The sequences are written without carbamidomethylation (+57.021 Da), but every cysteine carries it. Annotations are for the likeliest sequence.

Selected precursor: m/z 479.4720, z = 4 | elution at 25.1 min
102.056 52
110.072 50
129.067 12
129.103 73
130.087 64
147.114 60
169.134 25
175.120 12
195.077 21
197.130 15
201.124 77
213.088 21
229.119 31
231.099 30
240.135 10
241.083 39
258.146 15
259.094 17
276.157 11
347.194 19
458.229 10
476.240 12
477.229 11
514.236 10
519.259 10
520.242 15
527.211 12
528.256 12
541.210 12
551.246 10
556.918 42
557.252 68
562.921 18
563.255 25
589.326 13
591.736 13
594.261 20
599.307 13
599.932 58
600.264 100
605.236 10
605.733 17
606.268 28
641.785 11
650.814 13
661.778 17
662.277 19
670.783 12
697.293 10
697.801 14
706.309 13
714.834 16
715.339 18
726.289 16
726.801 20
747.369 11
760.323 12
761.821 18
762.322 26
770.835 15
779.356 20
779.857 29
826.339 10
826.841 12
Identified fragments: y(1) 147.114, y(2) 276.157, y(3) 347.194, y(4) 476.240, y(5) 589.326, y(11)++ 714.834, y(12)++ 779.356, y(13)+++ 562.921, b(2) 229.119, y(1)-H2O 129.103, y(1)-NH3 130.087, y(2)-H2O 258.146, y(4)-H2O 458.229, a(2) 201.124, imm E 102.056, imm H 110.072, y(13)+++ isotope 563.255, y(11)++ isotope 715.339, y(12)++ isotope 779.857
Best match: VEEEEERCQHLQ[Deamidated]AEK
Est. probability: 98%
Modified residues: deamidation on Q12
Formula: C77H123N23O32S
Mass error: +8.5 ppm
Share of listed intensity explained: 40%
Bond coverage: 8 of 14
Protein: Myosin-9 (MYH9, P35579)
Organism: Homo sapiens
Residues whose order the peaks leave open: V1-E2, E5-H10

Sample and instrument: The sample analysed here came from Homo sapiens. Digestion protease: trypsin. Fragmentation | HCD.